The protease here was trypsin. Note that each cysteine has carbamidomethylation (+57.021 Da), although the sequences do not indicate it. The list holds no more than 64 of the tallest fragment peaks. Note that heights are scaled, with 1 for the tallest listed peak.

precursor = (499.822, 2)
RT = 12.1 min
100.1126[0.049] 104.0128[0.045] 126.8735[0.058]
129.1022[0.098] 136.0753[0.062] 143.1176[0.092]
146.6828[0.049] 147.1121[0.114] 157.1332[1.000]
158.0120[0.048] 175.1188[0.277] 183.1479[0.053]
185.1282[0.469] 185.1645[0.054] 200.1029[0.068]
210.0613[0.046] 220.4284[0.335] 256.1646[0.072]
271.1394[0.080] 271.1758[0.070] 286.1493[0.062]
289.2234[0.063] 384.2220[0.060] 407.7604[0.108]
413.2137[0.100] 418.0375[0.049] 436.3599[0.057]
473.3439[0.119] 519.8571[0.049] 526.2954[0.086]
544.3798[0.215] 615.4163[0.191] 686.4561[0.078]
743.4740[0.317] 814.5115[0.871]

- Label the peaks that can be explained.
    129.1022 y1-H2O
  147.1121 y1
  157.1332 a2
  185.1282 b2
  200.1029 int. AGA
  256.1646 b3
  271.1394 int. AGAA
  289.2234 y2
  384.2220 b5
  407.7604 y9++
  473.3439 y4
  526.2954 b7
  544.3798 y5
  615.4163 y6
  686.4561 y7
  743.4740 y8
  814.5115 y9

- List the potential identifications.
  AIAGAAAALK(me)K
Est. probability: 0.90
Other contenders: -

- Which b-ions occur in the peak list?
  b2, b3, b5 and b7.

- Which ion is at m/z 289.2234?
  The signal at m/z 289.2234 corresponds to y2, namely the last 2 residues (KK), charge 1+.